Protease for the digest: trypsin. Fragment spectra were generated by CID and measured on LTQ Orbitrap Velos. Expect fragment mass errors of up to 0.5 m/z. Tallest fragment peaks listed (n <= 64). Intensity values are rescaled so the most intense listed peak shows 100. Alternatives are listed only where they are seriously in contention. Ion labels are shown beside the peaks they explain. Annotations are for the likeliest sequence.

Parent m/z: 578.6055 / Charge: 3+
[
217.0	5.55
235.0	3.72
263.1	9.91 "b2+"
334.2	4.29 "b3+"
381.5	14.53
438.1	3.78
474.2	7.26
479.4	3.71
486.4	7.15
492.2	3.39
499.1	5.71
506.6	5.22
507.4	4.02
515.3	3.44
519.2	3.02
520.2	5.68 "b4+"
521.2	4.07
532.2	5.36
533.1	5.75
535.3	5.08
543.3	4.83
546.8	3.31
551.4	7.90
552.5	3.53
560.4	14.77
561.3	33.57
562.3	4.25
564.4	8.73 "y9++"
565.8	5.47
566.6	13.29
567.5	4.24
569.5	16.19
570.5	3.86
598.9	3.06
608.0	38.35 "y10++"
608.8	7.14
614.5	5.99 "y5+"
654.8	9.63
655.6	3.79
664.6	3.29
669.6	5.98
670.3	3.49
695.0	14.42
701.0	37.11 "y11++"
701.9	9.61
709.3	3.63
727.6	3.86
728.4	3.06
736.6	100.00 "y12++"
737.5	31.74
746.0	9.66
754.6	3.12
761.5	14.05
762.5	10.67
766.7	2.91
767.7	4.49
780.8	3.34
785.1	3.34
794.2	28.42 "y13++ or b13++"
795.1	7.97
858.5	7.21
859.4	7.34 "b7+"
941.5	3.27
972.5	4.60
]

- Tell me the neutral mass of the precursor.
  1732.795 Da, where the mass equals 3 times (m/z − 1.00728).

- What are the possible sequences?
  1) FDAWSDHFNPAIWK, 99%

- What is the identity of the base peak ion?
  That's y12++ at m/z 736.6, in other words the last 12 residues (AWSDHFNPAIWK), charge 2+.